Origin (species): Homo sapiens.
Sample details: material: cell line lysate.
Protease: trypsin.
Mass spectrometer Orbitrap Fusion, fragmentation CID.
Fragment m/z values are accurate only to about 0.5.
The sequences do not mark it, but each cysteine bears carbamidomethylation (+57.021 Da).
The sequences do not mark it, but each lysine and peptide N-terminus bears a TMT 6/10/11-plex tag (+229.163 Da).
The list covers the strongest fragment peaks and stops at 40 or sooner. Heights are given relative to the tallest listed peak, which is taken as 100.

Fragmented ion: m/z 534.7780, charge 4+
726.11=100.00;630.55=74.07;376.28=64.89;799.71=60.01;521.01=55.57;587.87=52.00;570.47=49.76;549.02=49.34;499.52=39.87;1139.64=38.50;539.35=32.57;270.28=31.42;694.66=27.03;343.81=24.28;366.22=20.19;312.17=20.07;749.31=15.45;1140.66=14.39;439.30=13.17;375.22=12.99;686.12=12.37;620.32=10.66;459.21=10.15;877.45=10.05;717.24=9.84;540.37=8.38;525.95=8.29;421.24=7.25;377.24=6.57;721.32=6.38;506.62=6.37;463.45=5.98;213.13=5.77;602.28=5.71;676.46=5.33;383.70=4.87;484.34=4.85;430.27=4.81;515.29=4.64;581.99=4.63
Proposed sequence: ESSSEQYVPDVFYK, very strong, 99%
Mods: only the fixed ones | Molecular formula: C92[13C]8H148N18[15N]2O31 | Calculated mass: 2135.0828 Da | Mass error: +0.0 ppm | Bond coverage: 9 of 13 | Source protein: Nuclear protein localization protein 4 homolog (NPLOC4, Q8TAT6) | Location: 414-427
Peak assignments: 726.11 b(11)^2+; 630.55 y(8)^2+; 376.28 y(1); 799.71 b(12)^2+; 521.01 b(7)^2+; 570.47 b(8)^2+; 549.02 y(7)^2+; 499.52 y(6)^2+; 1139.64 b(8); 539.35 y(2); 270.28 y(2)^2+; 694.66 y(9)^2+; 343.81 y(3)^2+; 749.31 b(5); 1140.66 b(8) isotope; 439.30 b(6)^2+; 375.22 b(5)^2+; 620.32 b(4); 877.45 b(6); 540.37 y(2) isotope; 377.24 y(1) isotope; 721.32 a(5); 602.28 b(4)-H2O; 676.46 b(10)^2+; 515.29 b(3)-H2O